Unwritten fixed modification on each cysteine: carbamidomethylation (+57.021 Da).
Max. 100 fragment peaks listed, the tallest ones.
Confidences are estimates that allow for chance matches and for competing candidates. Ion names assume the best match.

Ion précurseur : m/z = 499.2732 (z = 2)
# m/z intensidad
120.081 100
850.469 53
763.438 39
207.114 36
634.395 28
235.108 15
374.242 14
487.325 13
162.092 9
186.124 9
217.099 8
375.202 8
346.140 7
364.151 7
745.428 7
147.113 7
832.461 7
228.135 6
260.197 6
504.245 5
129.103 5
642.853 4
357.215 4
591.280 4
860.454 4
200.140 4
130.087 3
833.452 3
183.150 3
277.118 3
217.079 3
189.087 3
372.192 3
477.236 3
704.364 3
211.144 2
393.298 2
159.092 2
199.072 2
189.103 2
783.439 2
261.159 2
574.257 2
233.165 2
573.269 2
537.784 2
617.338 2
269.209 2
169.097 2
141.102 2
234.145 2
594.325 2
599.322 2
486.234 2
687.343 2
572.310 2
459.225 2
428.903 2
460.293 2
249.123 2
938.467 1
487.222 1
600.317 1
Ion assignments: y1 147.113, y2 260.197, y3 374.242, y4 487.325, y5 634.395, y6 763.438, y7 850.469, b2 235.108, b3 364.151, y1-H2O 129.103, y1-NH3 130.087, y3-NH3 357.215, y6-H2O 745.428, y7-H2O 832.461, b2-H2O 217.099, b3-H2O 346.140, a2 207.114, internal LN-CO 200.140, internal LN 228.135, internal FL-CO 233.165, internal EF-CO 249.123, internal FL 261.159, internal EF 277.118, internal FLN 375.202, internal SEFL 477.236, internal EFLN 504.245, imm. F 120.081
Candidate: FSEFLNIK, very high, 99%
Precursor mass error: +3.8 ppm; Share of listed intensity explained: 80%; Backbone bonds with an ion: 7 of 7; Protein match: Integrin beta-1-binding protein 2 (ITGB1BP2, Q9UKP3); Residues: 50-57; Protein's organism: Homo sapiens; Neutral mass: 996.532 Da

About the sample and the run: Taxonomy: Homo sapiens. The experiment used HCD for fragmentation.